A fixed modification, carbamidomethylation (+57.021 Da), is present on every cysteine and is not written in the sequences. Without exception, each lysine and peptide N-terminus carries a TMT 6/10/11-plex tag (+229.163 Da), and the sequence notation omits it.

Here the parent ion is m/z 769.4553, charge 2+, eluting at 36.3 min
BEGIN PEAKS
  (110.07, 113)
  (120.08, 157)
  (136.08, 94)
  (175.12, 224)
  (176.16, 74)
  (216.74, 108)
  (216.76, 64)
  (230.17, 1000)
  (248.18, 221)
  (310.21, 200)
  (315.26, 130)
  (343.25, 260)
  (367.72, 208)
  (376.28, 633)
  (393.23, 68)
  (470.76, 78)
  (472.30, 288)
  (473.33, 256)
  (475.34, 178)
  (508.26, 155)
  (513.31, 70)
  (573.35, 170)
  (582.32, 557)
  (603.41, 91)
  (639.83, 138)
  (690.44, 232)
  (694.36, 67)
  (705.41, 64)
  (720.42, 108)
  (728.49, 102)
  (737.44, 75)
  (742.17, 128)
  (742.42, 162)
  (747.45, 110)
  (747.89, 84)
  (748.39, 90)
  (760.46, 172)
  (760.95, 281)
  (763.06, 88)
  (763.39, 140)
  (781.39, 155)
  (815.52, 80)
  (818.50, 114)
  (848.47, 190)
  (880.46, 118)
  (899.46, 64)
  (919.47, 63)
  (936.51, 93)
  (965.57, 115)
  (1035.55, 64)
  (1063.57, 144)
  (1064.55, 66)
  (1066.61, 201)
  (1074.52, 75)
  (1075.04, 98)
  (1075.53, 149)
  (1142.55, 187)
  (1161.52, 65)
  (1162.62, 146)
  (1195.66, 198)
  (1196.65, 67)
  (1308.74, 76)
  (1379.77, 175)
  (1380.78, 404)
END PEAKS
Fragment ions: 120.08 is imm(F), 230.17 is cleaved tag, 315.26 is a1, 343.25 is b1, 376.28 is y1, 472.30 is b2, 475.34 is y2, 573.35 is b3, 603.41 is y3, 690.44 is y4, 720.42 is b4, 760.46 is precursor-18(2+), 760.95 is precursor-17(2+), 818.50 is y5, 848.47 is b5, 965.57 is y6, 1063.57 is b7, 1066.61 is y7, 1162.62 is b8, 1195.66 is y8
ID: LETFQSQVK (confidence 99%)
Molecular formula: C64[13C]8H118N14[15N]2O20
Calculated monoisotopic mass: 1536.8917 Da
Share of listed intensity explained: 46%
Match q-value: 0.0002
Protein: DnaJ homolog subfamily C member 10 (Dnajc10, Q498R3)
Species: Rattus norvegicus
Order not fixed by the main ion series: none

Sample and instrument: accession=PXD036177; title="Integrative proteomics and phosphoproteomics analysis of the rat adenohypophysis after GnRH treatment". Derived from Rattus norvegicus. Peptides were generated by digestion with trypsin. Instrument = Q Exactive HF; fragmentation = HCD.